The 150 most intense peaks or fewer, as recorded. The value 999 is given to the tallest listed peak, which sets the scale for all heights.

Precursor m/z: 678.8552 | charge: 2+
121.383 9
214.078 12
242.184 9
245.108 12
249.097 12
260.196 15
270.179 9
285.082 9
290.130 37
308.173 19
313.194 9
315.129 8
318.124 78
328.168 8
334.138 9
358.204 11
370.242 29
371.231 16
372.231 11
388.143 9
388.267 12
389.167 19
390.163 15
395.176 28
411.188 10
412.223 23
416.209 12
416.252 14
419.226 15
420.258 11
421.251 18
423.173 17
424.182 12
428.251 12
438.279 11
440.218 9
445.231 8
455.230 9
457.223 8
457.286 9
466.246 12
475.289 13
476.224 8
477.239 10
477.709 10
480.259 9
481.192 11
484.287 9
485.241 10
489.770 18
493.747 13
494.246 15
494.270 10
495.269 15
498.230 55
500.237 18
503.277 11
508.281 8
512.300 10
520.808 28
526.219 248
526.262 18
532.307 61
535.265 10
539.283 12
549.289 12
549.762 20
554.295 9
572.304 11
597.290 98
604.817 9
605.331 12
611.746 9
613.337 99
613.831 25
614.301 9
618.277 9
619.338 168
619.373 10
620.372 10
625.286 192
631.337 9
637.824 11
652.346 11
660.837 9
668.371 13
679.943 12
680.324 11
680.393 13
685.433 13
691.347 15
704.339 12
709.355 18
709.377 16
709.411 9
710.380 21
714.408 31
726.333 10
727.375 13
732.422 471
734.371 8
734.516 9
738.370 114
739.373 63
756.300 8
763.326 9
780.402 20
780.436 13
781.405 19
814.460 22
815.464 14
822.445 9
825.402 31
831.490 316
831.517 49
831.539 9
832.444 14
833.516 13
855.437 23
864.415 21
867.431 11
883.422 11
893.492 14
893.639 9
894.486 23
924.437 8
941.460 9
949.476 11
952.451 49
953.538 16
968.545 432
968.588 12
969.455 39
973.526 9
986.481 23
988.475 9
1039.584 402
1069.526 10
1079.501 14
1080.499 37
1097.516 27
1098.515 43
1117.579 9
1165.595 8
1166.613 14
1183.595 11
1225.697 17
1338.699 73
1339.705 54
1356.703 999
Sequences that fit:
- MWAHVLSGSQIK (99%)
Formula: C61H97N17O16S | Monoisotopic mass: 1355.7020 Da | Mass error: -4.5 ppm | Explained intensity: 73% | Measured neutral mass: 1355.696 Da | Order taken from the database: I11-K12
Assigned peaks:
242.184 y_2-H2O
260.196 y_2
290.130 a_2
308.173 int(AHV)
318.124 b_2
358.204 y_7-NH3^2
370.242 y_3-H2O
371.231 y_3-NH3
389.167 b_3
416.252 y_8^2
421.251 int(AHVL)
475.289 y_4
476.224 b_9-H2O^2
494.246 int(WAHV)
526.219 b_4
532.307 y_5
597.290 b_11-NH3^2
604.817 y_11-NH3^2
613.337 y_11^2
619.338 y_6
625.286 b_5
710.380 a_6
714.408 y_7-H2O
732.422 y_7
738.370 b_6
739.373 b_6 M+1
814.460 y_8-NH3
815.464 y_8-NH3 M+1
825.402 b_7
831.490 y_8
864.415 b_8-H2O
941.460 a_9
968.545 y_9
969.455 b_9
1039.584 y_10
1069.526 a_10
1079.501 b_10-H2O
1080.499 b_10-NH3
1097.516 b_10
1356.703 precursor

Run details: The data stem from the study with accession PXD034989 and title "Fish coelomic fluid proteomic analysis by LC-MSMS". The peptides come from proteins digested with trypsin. The instrument in this experiment was timsTOF Pro.